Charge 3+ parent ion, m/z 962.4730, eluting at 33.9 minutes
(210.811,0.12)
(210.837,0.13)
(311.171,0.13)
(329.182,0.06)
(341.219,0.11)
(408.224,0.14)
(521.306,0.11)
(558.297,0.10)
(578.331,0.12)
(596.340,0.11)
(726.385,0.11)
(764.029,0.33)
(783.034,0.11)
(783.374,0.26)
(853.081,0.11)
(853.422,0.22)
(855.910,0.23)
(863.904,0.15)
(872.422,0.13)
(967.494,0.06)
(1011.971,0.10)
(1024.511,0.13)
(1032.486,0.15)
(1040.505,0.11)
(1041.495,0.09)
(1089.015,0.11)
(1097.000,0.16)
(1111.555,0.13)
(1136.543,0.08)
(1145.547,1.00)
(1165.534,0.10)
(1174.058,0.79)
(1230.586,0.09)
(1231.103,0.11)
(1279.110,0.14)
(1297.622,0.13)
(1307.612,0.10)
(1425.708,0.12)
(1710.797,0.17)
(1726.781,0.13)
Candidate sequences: unknown
Measured neutral mass: 2884.397 Da

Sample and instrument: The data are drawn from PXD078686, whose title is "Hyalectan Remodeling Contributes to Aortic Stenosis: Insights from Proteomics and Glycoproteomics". Species: Homo sapiens. Sample details: material: aortic valve leaflet; extract: 4 M guanidine hydrochloride extract (core matrisome), deglycosylated. Enzyme: trypsin. Instrument used: Q Exactive HF. Fragmentation used: HCD.